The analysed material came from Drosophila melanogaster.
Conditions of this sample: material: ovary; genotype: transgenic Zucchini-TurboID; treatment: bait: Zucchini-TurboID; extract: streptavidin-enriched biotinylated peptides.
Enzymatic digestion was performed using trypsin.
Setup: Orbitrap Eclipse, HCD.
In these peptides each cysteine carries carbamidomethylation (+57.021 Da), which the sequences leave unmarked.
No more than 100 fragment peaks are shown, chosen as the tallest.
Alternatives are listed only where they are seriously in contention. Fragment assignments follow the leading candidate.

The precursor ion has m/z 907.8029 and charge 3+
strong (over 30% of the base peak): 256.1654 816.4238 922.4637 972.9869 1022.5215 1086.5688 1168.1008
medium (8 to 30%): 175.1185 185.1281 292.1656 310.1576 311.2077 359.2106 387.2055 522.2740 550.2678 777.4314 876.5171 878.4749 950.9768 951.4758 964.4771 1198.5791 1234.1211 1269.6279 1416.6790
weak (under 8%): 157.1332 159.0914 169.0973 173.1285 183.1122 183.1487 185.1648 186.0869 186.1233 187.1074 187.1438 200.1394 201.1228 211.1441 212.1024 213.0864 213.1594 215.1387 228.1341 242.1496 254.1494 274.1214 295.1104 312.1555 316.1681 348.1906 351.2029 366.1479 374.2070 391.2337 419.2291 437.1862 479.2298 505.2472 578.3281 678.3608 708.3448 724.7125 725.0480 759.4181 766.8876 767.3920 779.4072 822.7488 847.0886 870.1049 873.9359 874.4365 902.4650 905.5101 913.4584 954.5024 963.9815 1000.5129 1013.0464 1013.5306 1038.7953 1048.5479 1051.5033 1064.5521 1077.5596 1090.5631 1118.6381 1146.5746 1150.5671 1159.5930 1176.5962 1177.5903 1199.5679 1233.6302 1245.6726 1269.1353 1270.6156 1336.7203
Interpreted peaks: y1 = 175.1185, y7 = 708.3448, y14²⁺ = 766.8876, y15²⁺ = 816.4238, y16²⁺ = 873.9359, y17²⁺ = 922.4637, y18²⁺ = 972.9869, y19²⁺ = 1022.5215, y20²⁺ = 1086.5688, y21²⁺ = 1168.1008, y22²⁺ = 1233.6302, y22³⁺ = 822.7488, y23²⁺ = 1269.1353, y24³⁺ = 870.1049, b2 = 185.1281, b3 = 256.1654, b4 = 387.2055, b5 = 550.2678, b6 = 678.3608, b7 = 777.4314, b8 = 878.4749, b10 = 1090.5631, y10-NH3 = 1051.5033, y11-NH3 = 1198.5791, y13-NH3 = 1416.6790, y17-H2O²⁺ = 913.4584, y18-H2O²⁺ = 963.9815, y18-NH3²⁺ = 964.4771, y20-H2O²⁺ = 1077.5596, y21-NH3²⁺ = 1159.5930, b7-H2O = 759.4181, a2 = 157.1332, a4 = 359.2106, a5 = 522.2740, internal VT-CO = 173.1285, internal VT-H2O = 183.1122, internal VT = 201.1228, internal PD = 213.0864, internal AAM = 274.1214, internal YK = 292.1656, internal MY = 295.1104, internal PDV = 312.1555, internal AMY = 366.1479, internal YKV = 391.2337, internal AAMY = 437.1862, y14²⁺ 13C = 767.3920, y16²⁺ 13C = 874.4365, y22²⁺ 13C = 1234.1211
Ranking: {"LAAMYKVTPDVVFAFGFRTNFGGGR": "99%"}
PTMs: none | Precursor mass error: -1.0 ppm | Explained intensity: 74% | Bonds covered: 13 of 24 | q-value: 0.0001 | Protein: 40S ribosomal protein S24 (RpS24, Q9W229)